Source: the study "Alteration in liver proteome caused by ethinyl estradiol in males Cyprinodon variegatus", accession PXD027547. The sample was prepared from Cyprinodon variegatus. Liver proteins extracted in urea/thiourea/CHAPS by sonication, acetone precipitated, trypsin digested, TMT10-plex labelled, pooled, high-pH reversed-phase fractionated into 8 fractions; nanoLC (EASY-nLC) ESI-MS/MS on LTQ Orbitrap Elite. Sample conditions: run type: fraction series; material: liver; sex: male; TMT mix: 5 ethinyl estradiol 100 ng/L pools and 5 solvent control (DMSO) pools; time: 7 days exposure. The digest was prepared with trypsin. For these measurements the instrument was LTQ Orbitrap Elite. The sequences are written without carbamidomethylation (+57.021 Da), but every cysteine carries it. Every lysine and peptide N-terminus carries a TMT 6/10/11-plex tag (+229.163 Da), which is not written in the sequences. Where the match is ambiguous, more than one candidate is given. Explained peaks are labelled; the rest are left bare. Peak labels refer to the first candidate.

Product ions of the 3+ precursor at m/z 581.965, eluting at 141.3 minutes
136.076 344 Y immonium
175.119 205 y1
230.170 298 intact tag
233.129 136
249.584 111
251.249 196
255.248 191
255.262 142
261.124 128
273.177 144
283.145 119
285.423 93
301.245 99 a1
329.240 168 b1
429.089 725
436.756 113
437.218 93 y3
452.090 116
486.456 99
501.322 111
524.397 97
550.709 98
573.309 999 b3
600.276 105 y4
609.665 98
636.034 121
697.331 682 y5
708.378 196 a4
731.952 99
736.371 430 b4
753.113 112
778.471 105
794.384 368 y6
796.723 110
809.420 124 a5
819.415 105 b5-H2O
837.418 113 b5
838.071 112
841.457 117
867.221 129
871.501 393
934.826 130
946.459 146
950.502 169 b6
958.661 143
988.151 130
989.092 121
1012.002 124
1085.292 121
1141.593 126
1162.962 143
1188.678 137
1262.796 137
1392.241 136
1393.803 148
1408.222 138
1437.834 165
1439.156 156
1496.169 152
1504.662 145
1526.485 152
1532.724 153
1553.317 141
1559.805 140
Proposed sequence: VEDYTLPPYFDR, probability 0.99
Mods: only the fixed ones
Monoisotopic mass: 1742.8718 Da
Matched intensity: 39%
Backbone bonds with an ion: 9 of 11
Source protein: Cytochrome c oxidase subunit 4 (A0A3Q2EFQ3)
Position in protein: 30-41
Taxon: Cyprinodon variegatus